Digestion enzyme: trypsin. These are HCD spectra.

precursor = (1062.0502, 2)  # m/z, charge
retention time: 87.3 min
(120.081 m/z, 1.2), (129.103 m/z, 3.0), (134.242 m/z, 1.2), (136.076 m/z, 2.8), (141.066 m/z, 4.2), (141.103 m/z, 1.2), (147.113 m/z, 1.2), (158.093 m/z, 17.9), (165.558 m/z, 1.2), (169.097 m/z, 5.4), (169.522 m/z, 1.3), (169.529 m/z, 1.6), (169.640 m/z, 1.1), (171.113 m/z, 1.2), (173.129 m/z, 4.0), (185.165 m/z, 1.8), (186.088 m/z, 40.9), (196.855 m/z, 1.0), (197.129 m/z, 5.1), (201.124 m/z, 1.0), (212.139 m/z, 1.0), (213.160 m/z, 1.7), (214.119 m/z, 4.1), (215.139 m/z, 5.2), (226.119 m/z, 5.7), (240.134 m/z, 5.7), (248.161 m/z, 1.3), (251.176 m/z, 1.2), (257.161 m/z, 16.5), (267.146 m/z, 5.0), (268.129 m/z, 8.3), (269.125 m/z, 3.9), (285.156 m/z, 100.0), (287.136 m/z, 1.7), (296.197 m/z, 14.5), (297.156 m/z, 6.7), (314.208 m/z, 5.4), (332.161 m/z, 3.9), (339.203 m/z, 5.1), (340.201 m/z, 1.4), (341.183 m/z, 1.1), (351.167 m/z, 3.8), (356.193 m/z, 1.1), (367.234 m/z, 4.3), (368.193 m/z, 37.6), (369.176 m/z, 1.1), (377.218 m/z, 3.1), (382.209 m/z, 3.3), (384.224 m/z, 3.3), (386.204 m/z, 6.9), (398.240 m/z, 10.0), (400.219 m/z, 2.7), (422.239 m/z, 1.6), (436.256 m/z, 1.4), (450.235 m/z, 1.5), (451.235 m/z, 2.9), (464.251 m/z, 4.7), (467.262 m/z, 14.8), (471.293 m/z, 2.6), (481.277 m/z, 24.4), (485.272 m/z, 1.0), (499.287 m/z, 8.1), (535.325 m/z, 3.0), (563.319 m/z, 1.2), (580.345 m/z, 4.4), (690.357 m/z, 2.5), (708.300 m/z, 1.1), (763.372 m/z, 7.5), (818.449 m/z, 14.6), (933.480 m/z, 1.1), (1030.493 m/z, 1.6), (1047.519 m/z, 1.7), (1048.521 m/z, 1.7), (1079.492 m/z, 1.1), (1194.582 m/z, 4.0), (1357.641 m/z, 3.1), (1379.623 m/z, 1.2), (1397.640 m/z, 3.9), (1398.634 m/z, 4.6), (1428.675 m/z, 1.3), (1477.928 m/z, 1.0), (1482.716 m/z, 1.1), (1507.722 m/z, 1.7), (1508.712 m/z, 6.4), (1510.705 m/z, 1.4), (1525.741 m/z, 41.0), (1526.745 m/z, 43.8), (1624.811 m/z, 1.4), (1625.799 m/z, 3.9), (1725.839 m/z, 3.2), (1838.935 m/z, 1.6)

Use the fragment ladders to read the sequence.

The 2+ precursor ion, m/z 1062.0502, has neutral mass 2122.086 Da.

y ladder, starting at 19.018 for water plus a proton, read from the C-terminus:
y1 147.113: +128.095 = K
y2 248.161: +101.048 = T
y? 818.449: +570.288 = a stretch that the mass alone does not identify
y? 933.480: +115.031 = D
y? 1047.519: +114.039 = N
y? 1194.582: +147.063 = F
y? 1357.641: +163.059 = Y
y? 1428.675: +71.034 = A
y? 1525.741: +97.066 = P
y? 1624.811: +99.070 = V
y? 1838.935: +214.124 = a gap consistent with L/I + T
Between the last y ion and the whole peptide (MH+): 284.16 = a gap consistent with Q + R

b-ion ladder, read starting at the N-terminus, from a single proton (1.007):
b2 186.088: +185.081 = a gap consistent with A + N, or G + Q
b3 285.156: +99.068 = V
b4 398.240: +113.084 = L/I
b5 499.287: +101.047 = T

So far the sequence reads [185.081]VLTVPAYFND[570.288]TK, with masses in place of the unread parts. Read L as L or I.

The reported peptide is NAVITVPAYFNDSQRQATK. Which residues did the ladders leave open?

185.081 = NA (calculated 185.080)
570.288 = SQRQA (calculated 570.287)
Total: 2122.081 Da calculated, 2122.086 Da from the precursor.

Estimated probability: 0.99
Peak identities: 120.081: Imm-F, 129.103: y1-H2O, 136.076: Imm-Y, 141.103: int(PA-CO), 147.113: y1, 158.093: a2, 169.097: int(PA), 171.113: int(AV), 173.129: int(TV-CO), 185.165: int(VI-CO), 186.088: b2, 197.129: int(VP), 201.124: int(TV), 213.160: int(VI), 215.139: int(IT), 248.161: y2, 257.161: a3, 267.146: b3-H2O, 268.129: b3-NH3, 285.156: b3, 296.197: int(VIT-H2O), 314.208: int(VIT), 332.161: int(PAY), 398.240: b4, 471.293: a5, 481.277: b5-H2O, 499.287: b5, 580.345: b6-H2O, 708.300: int(PAYFND), 763.372: y13²⁺, 818.449: y7, 933.480: y8, 1030.493: y9-NH3, 1047.519: y9, 1048.521: y9+i, 1194.582: y10, 1357.641: y11, 1428.675: y12, 1507.722: y13-H2O, 1508.712: y13-NH3, 1525.741: y13, 1526.745: y13+i, 1624.811: y14, 1838.935: y16